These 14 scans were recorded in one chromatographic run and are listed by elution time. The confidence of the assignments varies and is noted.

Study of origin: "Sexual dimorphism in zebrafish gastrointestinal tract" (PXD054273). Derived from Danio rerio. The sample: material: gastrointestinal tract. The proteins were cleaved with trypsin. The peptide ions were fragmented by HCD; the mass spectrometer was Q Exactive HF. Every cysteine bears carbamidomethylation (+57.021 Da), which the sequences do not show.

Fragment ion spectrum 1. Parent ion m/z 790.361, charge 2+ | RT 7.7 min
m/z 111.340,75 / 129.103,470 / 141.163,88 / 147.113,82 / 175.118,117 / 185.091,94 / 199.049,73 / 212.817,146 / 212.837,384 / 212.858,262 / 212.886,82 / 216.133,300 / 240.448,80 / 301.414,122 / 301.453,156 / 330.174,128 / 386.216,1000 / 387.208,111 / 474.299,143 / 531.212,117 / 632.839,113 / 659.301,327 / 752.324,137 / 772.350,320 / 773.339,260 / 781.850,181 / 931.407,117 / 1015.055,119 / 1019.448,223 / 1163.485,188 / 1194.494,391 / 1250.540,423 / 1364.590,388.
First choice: SKNSGSSCIGTDPNR - 0.90
Theoretical neutral mass: 1578.7056 Da
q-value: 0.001
Matched peaks:
* 386.216 = y3+
* 1250.540 = y12+
* 1194.494 = b12+
* 1364.590 = y13+
* 659.301 = y6+
* 216.133 = b2+
* 1019.448 = y9+
* 1163.485 = y11+
* 781.850 = prec-NH3++
* 330.174 = b3+
* 175.118 = y1+

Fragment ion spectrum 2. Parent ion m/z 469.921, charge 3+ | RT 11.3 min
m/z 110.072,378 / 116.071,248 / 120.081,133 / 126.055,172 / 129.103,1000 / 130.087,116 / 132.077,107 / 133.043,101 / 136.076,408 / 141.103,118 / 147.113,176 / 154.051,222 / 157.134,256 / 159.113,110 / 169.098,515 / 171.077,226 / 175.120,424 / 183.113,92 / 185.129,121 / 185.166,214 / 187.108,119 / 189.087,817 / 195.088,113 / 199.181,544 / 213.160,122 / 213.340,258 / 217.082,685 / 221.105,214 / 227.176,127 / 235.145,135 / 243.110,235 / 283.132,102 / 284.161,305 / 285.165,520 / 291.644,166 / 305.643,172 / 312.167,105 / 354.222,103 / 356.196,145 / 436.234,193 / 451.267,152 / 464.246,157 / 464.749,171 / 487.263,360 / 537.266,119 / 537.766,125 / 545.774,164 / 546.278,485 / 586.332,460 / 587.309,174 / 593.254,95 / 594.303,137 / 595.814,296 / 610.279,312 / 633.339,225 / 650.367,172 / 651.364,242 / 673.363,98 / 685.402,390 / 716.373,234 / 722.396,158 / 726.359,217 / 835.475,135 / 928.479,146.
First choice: KSCPHIVVGTPGR - 0.90
Theoretical neutral mass: 1406.7453 Da
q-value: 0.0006
Matched peaks:
* 586.332 = y6+
* 175.120 = y1+
* 685.402 = y7+
* 110.072 = H immonium
* 487.263 = y5+
* 610.279 = b5+
* 305.643 = b5++
* 464.246 = prec-NH3+++
* 312.167 = y3-NH3+
* 133.043 = C(cam) immonium
* 593.254 = b5-NH3+

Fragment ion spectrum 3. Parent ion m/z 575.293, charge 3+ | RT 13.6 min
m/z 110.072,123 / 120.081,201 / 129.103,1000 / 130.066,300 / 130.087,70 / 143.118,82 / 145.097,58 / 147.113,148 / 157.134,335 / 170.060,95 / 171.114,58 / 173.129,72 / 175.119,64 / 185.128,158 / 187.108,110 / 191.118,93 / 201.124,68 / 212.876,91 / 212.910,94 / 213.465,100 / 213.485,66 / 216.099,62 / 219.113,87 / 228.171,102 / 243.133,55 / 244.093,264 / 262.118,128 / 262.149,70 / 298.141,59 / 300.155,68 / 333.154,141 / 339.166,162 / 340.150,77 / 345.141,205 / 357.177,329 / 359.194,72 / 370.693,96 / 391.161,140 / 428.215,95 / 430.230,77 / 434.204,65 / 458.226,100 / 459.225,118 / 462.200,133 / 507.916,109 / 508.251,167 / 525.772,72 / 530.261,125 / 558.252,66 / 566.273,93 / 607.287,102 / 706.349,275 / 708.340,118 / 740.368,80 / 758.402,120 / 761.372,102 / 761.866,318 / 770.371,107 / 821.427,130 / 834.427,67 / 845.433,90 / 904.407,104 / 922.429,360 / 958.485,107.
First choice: AIQGATSHHLGQNFSR - 0.90
Theoretical neutral mass: 1722.8550 Da
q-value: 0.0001
Matched peaks:
* 157.134 = a2+
* 761.866 = y14-NH3++
* 706.349 = y13++
* 120.081 = F immonium
* 185.128 = b2+
* 821.427 = y7+
* 110.072 = H immonium
* 708.340 = y6+
* 958.485 = y8+
* 770.371 = y14++
* 761.372 = y14-H2O++
* 262.149 = y2+
* 175.119 = y1+

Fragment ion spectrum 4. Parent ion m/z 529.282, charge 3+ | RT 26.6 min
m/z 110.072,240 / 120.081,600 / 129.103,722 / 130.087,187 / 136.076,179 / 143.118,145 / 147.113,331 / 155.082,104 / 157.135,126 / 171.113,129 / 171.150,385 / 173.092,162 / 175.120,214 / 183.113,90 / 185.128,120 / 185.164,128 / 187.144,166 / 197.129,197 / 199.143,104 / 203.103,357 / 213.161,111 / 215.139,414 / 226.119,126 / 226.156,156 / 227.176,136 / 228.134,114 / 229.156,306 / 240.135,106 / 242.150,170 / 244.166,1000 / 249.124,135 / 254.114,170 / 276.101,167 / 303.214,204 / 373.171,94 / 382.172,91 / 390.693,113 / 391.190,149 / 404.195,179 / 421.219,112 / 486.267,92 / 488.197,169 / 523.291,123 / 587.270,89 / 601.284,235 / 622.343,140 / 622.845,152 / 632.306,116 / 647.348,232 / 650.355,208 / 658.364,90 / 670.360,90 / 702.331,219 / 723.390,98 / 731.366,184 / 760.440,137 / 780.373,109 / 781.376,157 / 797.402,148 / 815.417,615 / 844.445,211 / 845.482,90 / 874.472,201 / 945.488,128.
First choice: EAAAGALQNITAGDKR - 0.90
Theoretical neutral mass: 1584.8220 Da
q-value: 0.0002
Matched peaks:
* 647.348 = y6+
* 175.120 = y1+
* 303.214 = y2+
* 874.472 = y8+
* 254.114 = b3-H2O+
* 173.092 = a2+
* 622.845 = y12++ 13C
* 622.343 = y12++
* 760.440 = y7+
* 486.267 = y15+++
* 382.172 = b5-H2O+

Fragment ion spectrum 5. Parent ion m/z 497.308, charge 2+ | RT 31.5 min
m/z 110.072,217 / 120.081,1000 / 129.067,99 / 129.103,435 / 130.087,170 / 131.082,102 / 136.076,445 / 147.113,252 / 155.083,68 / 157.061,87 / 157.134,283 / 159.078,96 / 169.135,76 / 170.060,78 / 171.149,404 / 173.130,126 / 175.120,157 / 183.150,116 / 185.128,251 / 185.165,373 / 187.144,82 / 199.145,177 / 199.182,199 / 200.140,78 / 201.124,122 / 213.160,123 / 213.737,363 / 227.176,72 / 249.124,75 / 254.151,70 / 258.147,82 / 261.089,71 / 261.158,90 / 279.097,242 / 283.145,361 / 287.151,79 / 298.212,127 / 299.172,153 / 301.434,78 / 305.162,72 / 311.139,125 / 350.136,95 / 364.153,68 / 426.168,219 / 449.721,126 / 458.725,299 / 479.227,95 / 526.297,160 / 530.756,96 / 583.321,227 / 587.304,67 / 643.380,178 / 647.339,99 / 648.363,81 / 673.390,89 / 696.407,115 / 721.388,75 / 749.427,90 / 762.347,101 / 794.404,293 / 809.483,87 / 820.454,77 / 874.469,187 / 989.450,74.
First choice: AILLGPPGAGK - 0.85 / other - 0.15
Theoretical neutral mass: 992.6019 Da
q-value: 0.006
Matched peaks:
* 129.103 = y1-H2O+
* 157.134 = a2+
* 147.113 = y1+
* 185.128 = b2+
* 583.321 = y7+
* 130.087 = y1-NH3+
* 526.297 = y6+
* 298.212 = b3+
* 696.407 = y8+
* 809.483 = y9+
* 258.147 = y3-NH3+

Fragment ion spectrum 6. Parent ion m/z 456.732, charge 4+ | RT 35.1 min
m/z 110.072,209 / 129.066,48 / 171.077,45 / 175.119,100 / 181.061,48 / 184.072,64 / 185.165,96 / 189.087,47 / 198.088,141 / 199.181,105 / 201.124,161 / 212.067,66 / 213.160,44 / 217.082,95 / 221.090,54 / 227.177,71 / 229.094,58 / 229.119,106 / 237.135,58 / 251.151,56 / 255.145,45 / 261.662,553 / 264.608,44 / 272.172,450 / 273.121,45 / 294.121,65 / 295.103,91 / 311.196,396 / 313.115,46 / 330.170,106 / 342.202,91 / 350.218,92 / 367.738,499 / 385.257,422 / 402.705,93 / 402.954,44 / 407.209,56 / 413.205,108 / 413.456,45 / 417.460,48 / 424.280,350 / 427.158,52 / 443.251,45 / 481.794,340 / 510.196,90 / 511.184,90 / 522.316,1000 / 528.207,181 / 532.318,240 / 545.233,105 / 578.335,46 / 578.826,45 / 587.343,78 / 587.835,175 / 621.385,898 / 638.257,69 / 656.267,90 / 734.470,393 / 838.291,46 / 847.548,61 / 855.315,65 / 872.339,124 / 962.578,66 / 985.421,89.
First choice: TSWVSDGEDILSFLVR - 0.90
Theoretical neutral mass: 1822.9101 Da
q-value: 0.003
Matched peaks:
* 621.385 = y5+
* 367.738 = y6++
* 311.196 = y5++
* 734.470 = y6+
* 424.280 = y7++
* 481.794 = y8++
* 175.119 = y1+
* 962.578 = y8+
* 847.548 = y7+
* 189.087 = b2+
* 171.077 = b2-H2O+

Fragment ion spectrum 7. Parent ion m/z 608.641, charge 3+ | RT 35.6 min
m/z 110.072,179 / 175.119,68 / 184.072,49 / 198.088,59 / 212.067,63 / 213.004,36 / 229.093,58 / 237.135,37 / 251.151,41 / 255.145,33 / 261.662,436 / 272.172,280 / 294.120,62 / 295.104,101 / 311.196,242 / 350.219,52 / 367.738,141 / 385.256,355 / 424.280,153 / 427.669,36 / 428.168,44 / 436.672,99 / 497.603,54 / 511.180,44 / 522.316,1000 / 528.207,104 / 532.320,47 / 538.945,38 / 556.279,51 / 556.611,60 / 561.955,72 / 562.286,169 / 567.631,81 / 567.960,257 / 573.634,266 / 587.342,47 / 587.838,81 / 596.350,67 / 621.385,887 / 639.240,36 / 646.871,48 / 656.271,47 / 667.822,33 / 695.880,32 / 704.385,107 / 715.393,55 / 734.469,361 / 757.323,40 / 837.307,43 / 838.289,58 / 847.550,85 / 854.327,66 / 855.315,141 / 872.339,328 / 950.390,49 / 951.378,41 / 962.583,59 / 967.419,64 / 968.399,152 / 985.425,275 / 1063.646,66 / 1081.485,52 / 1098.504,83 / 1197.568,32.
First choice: TSWVSDGEDILSFLVR - 0.90
Theoretical neutral mass: 1822.9101 Da
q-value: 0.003
Matched peaks:
* 621.385 = y5+
* 734.469 = y6+
* 311.196 = y5++
* 424.280 = y7++
* 367.738 = y6++
* 847.550 = y7+
* 175.119 = y1+
* 962.583 = y8+

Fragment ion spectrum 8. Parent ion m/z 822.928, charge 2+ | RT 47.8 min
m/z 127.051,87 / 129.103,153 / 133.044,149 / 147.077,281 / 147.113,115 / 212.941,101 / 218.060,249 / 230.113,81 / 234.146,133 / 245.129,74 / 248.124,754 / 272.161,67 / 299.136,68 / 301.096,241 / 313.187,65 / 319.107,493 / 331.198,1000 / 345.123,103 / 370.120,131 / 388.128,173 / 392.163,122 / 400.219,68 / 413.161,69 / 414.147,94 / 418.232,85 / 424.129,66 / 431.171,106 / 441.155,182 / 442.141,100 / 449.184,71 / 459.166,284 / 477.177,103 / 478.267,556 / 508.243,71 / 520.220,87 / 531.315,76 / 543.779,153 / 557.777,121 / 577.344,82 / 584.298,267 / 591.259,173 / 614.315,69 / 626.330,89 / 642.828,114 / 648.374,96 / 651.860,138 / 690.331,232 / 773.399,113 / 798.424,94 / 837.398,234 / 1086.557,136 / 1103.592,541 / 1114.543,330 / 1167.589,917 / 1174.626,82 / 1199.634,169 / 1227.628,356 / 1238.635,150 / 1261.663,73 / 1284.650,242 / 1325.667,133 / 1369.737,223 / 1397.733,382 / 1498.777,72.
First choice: TGNAGGRLACGVIGITQ - 0.90
Theoretical neutral mass: 1643.8413 Da
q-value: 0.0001
Matched peaks:
* 248.124 = y2+
* 1397.733 = b15+
* 1227.628 = b13+
* 1114.543 = b12+
* 147.077 = y1+
* 1284.650 = b14+
* 1369.737 = a15+
* 1199.634 = a13+
* 133.044 = C(cam) immonium
* 557.777 = b12++
* 642.828 = b14++
* 798.424 = b9+
* 418.232 = y4+
* 230.113 = y2-H2O+
* 531.315 = y5+
* 1498.777 = b16+
* 508.243 = b11++
* 614.315 = b13++
* 400.219 = y4-H2O+
* 272.161 = internal GIT
Probable co-eluting peptide: CGTSAPFM[Oxidation]QAVFPSK, charge 2, m/z 822.38; its peaks: y1+ 147.113, b2+ 218.060, y2+ 234.146, b3+ 319.107, y3+ 331.198, b5+ 477.177, y4+ 478.267, y6+ 648.374, y10+ 1167.589, y12+ 1325.667

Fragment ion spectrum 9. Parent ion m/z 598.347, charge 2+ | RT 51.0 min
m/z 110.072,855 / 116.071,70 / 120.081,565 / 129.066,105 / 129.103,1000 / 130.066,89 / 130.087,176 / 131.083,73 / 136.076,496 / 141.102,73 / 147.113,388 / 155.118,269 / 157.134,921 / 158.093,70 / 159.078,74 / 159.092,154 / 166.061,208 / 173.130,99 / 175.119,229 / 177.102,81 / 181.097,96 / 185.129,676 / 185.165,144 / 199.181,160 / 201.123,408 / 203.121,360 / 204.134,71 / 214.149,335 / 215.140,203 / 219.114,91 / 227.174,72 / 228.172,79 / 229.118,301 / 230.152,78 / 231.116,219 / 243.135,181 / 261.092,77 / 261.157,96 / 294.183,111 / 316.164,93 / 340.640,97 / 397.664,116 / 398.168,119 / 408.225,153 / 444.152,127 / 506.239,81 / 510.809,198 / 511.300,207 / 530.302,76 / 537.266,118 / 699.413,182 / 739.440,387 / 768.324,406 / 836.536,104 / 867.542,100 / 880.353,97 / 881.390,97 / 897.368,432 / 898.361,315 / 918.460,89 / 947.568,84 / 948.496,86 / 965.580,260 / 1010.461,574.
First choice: VMELLVHLNK - 0.75 / other - 0.25
Matched peaks:
* 129.103 = y1-H2O+
* 110.072 = H immonium
* 147.113 = y1+
* 203.121 = a2+
* 965.580 = y8+
* 231.116 = b2+
* 511.300 = y4+
* 130.087 = y1-NH3+
* 836.536 = y7+
* 261.157 = y2+
* 947.568 = y8-H2O+

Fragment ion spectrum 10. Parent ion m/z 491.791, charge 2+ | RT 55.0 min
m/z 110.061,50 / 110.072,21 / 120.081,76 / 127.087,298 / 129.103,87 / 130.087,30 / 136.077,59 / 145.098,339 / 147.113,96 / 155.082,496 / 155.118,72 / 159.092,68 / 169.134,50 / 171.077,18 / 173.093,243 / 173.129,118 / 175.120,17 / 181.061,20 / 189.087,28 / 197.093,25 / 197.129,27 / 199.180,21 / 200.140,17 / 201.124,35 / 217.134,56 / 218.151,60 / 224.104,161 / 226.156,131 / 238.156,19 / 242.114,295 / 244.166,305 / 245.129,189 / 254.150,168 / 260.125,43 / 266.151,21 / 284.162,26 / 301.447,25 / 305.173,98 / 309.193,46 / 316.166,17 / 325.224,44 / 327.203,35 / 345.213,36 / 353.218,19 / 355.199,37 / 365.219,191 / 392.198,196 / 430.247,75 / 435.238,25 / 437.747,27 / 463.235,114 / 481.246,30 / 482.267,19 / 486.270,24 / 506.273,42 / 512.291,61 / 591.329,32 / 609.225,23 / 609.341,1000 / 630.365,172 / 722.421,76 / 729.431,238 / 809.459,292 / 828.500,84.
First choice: GPVVSLWPK - 0.99
Theoretical neutral mass: 981.5648 Da
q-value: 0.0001
Matched peaks:
* 155.082 = b2+
* 244.166 = y2+
* 127.087 = a2+
* 729.431 = y6+
* 365.219 = y6++
* 630.365 = y5+
* 254.150 = b3+
* 226.156 = a3+
* 147.113 = y1+
* 129.103 = y1-H2O+
* 828.500 = y7+
* 430.247 = y3+
* 159.092 = W immonium
* 325.224 = a4+
* 130.087 = y1-NH3+
* 486.270 = internal VSLW
* 353.218 = b4+
Probable co-eluting peptide: ATSIPFFAK, charge 2, m/z 491.27; its peaks: b2+ 173.093, y2+ 218.151, b3+ 260.125, y4+ 512.291, y5+ 609.341, y6+ 722.421, y7+ 809.459

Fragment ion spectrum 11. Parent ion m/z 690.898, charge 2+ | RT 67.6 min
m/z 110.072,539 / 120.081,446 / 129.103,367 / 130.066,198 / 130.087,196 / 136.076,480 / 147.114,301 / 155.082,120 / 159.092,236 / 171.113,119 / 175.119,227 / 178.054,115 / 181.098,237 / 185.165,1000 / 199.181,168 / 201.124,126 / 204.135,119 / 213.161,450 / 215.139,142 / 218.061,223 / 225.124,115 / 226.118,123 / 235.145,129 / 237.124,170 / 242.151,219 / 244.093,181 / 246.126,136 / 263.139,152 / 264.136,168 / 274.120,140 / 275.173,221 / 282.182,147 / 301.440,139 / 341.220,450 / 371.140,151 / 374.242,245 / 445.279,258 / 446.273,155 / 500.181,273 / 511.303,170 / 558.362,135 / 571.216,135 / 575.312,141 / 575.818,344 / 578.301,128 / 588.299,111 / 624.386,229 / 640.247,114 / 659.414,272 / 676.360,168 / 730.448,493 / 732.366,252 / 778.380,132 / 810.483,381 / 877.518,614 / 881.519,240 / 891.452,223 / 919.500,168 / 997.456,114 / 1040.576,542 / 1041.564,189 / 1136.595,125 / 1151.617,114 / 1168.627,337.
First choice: VIQYFATIAVAGK - 0.99
Theoretical neutral mass: 1379.7813 Da
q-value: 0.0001
Matched peaks:
* 185.165 = a2+
* 877.518 = y9+
* 1040.576 = y10+
* 730.448 = y8+
* 136.076 = Y immonium
* 341.220 = b3+
* 213.161 = b2+
* 120.081 = F immonium
* 129.103 = y1-H2O+
* 575.818 = y11-H2O++
* 147.114 = y1+
* 659.414 = y7+
* 445.279 = y5+
* 374.242 = y4+
* 275.173 = y3+
* 242.151 = internal IQ
* 130.087 = y1-NH3+
* 919.500 = b8-NH3+
* 215.139 = internal TI
* 558.362 = y6+
* 171.113 = internal AV
* 204.135 = y2+
* 1151.617 = y11-NH3+

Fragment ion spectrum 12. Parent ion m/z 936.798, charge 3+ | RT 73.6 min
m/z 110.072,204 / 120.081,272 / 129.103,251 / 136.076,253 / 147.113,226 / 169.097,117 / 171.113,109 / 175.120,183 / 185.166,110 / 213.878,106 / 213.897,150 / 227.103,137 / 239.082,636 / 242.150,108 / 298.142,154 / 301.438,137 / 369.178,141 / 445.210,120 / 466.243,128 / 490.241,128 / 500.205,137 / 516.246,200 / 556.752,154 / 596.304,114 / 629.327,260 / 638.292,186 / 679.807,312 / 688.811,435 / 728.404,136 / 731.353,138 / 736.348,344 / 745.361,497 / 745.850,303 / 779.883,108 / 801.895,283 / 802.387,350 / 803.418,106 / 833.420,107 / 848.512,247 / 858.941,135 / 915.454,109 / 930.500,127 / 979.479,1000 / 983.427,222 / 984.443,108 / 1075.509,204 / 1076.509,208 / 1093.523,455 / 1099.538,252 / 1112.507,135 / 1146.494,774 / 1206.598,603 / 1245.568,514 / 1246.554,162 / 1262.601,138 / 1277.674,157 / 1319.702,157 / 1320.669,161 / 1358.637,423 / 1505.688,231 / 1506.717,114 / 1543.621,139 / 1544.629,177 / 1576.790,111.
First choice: CKDDELTHLYTLILNPDQTYEVK - 0.90
Theoretical neutral mass: 2807.3688 Da
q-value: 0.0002
Matched peaks:
* 979.479 = y8+
* 1206.598 = y10+
* 745.361 = b12++
* 1093.523 = y9+
* 688.811 = b11++
* 736.348 = b12-H2O++
* 679.807 = b11-H2O++
* 801.895 = b13++
* 136.076 = Y immonium
* 129.103 = y1-H2O+
* 147.113 = y1+
* 1076.509 = y9-NH3+
* 1075.509 = y9-H2O+
* 110.072 = H immonium
* 638.292 = b10++
* 1319.702 = y11+
* 556.752 = b9++
* 500.205 = b8++
* 1112.507 = b9+
* 490.241 = y8++
* 915.454 = b15++
Probable co-eluting peptide: APEAFLVYCEIDSFGR, charge 2, m/z 937.45; its peaks: b2+ 169.097, y1+ 175.120, b3+ 298.142, b4+ 369.178, y4+ 466.243, b5+ 516.246, b6+ 629.327, y8+ 983.427, y9+ 1146.494, y11+ 1358.637

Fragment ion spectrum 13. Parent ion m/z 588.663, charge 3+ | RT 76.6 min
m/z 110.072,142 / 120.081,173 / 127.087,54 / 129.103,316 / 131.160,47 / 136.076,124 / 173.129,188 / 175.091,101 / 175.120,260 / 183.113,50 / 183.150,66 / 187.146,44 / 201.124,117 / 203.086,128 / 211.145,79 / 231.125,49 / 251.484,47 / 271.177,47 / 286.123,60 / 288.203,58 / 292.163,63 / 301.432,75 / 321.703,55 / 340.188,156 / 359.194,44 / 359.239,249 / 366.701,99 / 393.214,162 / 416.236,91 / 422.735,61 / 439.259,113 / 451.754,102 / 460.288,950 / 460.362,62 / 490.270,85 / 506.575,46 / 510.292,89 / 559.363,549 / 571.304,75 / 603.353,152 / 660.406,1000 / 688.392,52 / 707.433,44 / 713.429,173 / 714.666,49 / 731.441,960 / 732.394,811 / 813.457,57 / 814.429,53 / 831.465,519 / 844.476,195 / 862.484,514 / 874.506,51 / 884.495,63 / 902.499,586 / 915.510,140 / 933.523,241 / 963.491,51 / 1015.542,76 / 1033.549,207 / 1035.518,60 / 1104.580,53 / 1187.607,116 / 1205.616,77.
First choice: KYTPLEVAMATVTALR - 0.99
Theoretical neutral mass: 1762.9651 Da
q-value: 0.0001
Matched peaks:
* 660.406 = y6+
* 731.441 = y7+
* 460.288 = y4+
* 732.394 = b6+
* 902.499 = b8+
* 559.363 = y5+
* 831.465 = b7+
* 862.484 = y8+
* 175.120 = y1+
* 359.239 = y3+
* 933.523 = y9+
* 1033.549 = b9+
* 844.476 = y8-H2O+
* 173.129 = internal TV-CO
* 713.429 = y7-H2O+
* 393.214 = b3+
* 340.188 = internal PLE
* 603.353 = b5+
* 915.510 = y9-H2O+
* 203.086 = internal AM
* 136.076 = Y immonium
* 201.124 = internal TV
* 1187.607 = b11-H2O+
* 439.259 = internal PLEV
* 451.754 = b8++
* 175.091 = internal AM-CO
* 366.701 = b6++
* 416.236 = b7++
* 510.292 = internal PLEVA
* 490.270 = b4+
* 211.145 = internal PL
* 1205.616 = b11+
* 1015.542 = b9-H2O+
* 183.150 = internal PL-CO
* 884.495 = b8-H2O+
* 292.163 = b2+
* 422.735 = y8-H2O++
* 288.203 = y2+
* 813.457 = b7-H2O+
* 321.703 = y6-H2O++
* 1104.580 = b10+
* 814.429 = b7-NH3+
* 874.506 = a8+
* 183.113 = internal TV-H2O
* 271.177 = y2-NH3+

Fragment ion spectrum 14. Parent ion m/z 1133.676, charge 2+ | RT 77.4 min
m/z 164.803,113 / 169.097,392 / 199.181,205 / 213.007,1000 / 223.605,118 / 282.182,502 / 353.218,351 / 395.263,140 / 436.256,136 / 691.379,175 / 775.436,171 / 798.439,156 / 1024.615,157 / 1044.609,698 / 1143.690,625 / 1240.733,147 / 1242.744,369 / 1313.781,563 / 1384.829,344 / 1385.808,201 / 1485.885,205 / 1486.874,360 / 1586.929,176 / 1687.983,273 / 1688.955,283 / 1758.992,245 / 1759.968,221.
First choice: IIPAIATTTAAVVGLVCLELLK - 0.99
Theoretical neutral mass: 2265.3382 Da
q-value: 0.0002
Matched peaks:
* 1044.609 = y9+
* 1143.690 = y10+
* 1313.781 = y12+
* 282.182 = internal IPA
* 169.097 = internal PA
* 1242.744 = y11+
* 353.218 = internal PAIA
* 1384.829 = y13+
* 1687.983 = y16+
* 1758.992 = y17+
* 1485.885 = y14+
* 199.181 = a2+
* 1586.929 = y15+
* 775.436 = y6+
* 1024.615 = b11+
* 395.263 = b4+